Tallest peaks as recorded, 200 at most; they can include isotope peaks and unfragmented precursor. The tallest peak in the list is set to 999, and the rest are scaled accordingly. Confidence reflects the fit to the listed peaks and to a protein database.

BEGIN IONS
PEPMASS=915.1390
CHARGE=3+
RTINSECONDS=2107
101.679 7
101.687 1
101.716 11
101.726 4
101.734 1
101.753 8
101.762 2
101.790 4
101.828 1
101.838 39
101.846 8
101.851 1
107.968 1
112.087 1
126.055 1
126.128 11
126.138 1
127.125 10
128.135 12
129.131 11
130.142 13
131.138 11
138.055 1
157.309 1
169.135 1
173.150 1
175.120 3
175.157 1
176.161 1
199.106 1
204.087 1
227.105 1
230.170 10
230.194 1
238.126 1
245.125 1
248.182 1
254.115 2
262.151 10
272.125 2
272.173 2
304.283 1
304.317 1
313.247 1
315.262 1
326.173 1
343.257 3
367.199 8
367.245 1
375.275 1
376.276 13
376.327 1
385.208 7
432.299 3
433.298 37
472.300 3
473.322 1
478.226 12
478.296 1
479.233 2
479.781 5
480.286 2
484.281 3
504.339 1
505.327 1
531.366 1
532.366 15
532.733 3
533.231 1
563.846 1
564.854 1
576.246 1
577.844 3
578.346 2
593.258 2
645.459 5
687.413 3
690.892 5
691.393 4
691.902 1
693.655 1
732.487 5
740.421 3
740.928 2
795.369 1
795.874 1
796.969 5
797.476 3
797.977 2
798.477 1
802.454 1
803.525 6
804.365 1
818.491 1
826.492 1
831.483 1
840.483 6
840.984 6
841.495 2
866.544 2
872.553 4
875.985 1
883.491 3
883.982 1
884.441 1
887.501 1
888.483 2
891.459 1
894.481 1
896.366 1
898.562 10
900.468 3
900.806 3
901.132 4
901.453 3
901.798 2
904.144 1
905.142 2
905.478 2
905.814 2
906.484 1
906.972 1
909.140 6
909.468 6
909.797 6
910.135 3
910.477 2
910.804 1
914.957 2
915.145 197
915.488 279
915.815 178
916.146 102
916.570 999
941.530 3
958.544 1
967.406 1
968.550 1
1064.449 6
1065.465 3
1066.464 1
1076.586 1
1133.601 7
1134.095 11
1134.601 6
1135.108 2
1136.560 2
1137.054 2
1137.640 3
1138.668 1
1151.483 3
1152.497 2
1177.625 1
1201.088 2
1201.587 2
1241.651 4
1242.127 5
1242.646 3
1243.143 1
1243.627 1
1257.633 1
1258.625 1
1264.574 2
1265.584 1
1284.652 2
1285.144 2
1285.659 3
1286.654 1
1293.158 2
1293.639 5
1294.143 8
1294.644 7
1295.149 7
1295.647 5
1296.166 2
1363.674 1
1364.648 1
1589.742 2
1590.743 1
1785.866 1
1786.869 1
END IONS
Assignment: (tmt)-LETTQRPVPEVLSPASSEDSESR (confidence 99%)
Chemical formula: C112[13C]4H192N31[15N]O44; Intensity explained: 43%; Backbone bonds with an ion: 15 of 22; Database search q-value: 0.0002; Source protein: Kinesin-like protein KIF1A (Kif1a, F1M4A4); Precursor neutral mass: 2742.395 Da
Fragment ions: precursor 3+ 13C = 915.488 | precursor 3+ = 915.145 | precursor 3+ 13C2 = 915.815 | precursor 3+ 13C3 = 916.146 | reporter = 130.142 | y4 = 478.226 | reporter = 128.135 | reporter = 131.138 | reporter = 129.131 | b19 2+ 13C = 1134.095 | reporter = 126.128 | reporter = 127.125 | intact tag = 230.170 | y2 = 262.151 | b19 2+ = 1133.601 | precursor-H2O 3+ = 909.140 | y10 = 1064.449 | b13 2+ = 840.483 | b19 2+ 13C2 = 1134.601 | precursor-H2O 3+ 13C2 = 909.797 | b13 2+ 13C = 840.984 | precursor-H2O 3+ 13C = 909.468 | b10 2+ = 690.892 | b6 2+ = 479.781 | b12 2+ = 796.969 | b21 2+ = 1241.651 | b10 2+ 13C = 691.393 | b11 2+ = 740.421 | y11 = 1151.483 | precursor-H2O 3+ 13C3 = 910.135 | y1 = 175.120 | y10 2+ = 532.733 | b8-NH3 = 1137.640 | b1 = 343.257 | b8 2+ = 577.844 | b12 2+ 13C = 797.476 | b6-NH3 = 941.530 | b2 = 472.300 | y4 13C = 479.233 | y22 2+ = 1201.088 | b19 2+ 13C3 = 1135.108 | y5 = 593.258 | y22 2+ 13C = 1201.587 | b11 2+ 13C = 740.928 | b12 2+ 13C2 = 797.977 | y15 = 1589.742 | y21 2+ 13C = 1137.054 | y21 2+ = 1136.560 | b6 2+ 13C = 480.286 | y12 = 1264.574 | b8 2+ 13C = 578.346 | y17 = 1785.866 | b13-H2O 2+ = 831.483 | y12 13C = 1265.584 | VPE internal = 326.173 | y2-NH3 = 245.125 | y15 13C = 1590.743 | immonium R-NH3 = 112.087 | y8 = 896.366 | b6 = 958.544 | y15 2+ 13C = 795.874 | y17-H2O 2+ = 884.441 | y17 13C = 1786.869 | y9 = 967.406 | b5 = 802.454 | y11 2+ = 576.246 | y15 2+ = 795.369 | b10 2+ 13C2 = 691.902 | y10 2+ 13C = 533.231 | b12 2+ 13C3 = 798.477 | a1 = 315.262

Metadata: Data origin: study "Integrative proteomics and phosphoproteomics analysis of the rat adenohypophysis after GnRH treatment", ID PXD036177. Taxonomy: Rattus norvegicus. The peptides come from proteins digested with trypsin. Tandem mass spectra were obtained on Q Exactive HF by means of HCD fragmentation.